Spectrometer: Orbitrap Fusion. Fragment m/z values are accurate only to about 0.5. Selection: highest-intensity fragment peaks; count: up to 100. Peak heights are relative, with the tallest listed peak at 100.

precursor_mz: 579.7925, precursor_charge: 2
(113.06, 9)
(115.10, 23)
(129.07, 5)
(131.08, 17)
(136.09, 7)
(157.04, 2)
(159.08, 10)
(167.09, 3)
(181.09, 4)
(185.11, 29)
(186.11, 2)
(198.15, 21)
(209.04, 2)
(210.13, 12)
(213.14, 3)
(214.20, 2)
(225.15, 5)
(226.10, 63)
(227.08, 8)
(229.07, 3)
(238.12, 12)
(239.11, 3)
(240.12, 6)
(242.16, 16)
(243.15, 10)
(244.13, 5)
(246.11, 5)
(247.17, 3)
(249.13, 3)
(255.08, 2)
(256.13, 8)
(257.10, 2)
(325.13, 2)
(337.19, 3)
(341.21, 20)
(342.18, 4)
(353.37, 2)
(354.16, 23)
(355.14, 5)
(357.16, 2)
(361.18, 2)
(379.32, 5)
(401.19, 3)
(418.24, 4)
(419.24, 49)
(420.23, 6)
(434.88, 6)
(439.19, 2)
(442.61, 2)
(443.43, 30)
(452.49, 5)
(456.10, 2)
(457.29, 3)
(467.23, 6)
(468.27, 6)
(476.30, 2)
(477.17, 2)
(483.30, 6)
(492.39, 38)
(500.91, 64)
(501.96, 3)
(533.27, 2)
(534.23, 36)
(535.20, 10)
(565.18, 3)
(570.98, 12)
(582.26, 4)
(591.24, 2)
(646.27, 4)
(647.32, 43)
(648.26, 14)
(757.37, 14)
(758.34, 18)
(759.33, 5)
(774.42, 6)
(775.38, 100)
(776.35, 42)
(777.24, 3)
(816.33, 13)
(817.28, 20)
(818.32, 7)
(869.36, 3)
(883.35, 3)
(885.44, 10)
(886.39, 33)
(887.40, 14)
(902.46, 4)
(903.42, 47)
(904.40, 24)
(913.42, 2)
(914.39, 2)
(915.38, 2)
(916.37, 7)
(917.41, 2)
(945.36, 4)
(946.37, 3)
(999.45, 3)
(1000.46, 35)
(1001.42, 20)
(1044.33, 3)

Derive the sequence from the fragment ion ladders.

The precursor at m/z 579.7925 with charge 2+ has a neutral mass of 1157.570 Da.

y series, C-terminal residue first, counted from water plus a proton (19.018):
y? 185.11: +166.09 = an unassigned stretch
y? 419.24: +234.13 = possibly A + Y, or F + S, or H + P, or M(+15.99) + S
y? 534.23: +114.99 = D
y? 647.32: +113.09 = L/I
y? 775.38: +128.06 = K/Q
y? 903.42: +128.04 = K/Q
y? 1000.46: +97.04 = P
MH+ exceeds the last y ion by 158.12, corresponding to possibly A + S, or G + T

So far the sequence reads {158.12}P(K/Q)(K/Q)LD{234.13}{166.09}, with masses in place of the unread parts. Read L as L or I.

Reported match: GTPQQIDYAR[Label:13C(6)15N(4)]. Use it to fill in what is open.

158.12 Da is GT, whose residues add up to 158.069.
234.13 Da is YA, whose residues add up to 234.100.
166.09 Da is R[Label:13C(6)15N(4)], whose residues add up to 166.109.
Peptide mass: 1157.570 Da (calculated).

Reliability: 0.99
Explained peaks:
a2 131.08
imm(Y) 136.09
b2 159.08
y1-H2O 167.09
y1 185.11
b3-H2O or y2-H2O 238.12
y3-H2O 401.19
y3 419.24
y3 iso1 420.23
y7-H2O^2 443.43
y8^2 500.91
y4 534.23
y4 iso1 535.20
prec-H2O^2 570.98
y5 647.32
y5 iso1 648.26
y6-H2O 757.37
y6-NH3 758.34
y6-NH3 iso1 759.33
y6 775.38
y6 iso1 776.35
b8-H2O or y7-H2O 885.44
b8-NH3 or y7-NH3 886.39
y7 903.42
y7 iso1 904.40
y8 1000.46
y8 iso1 1001.42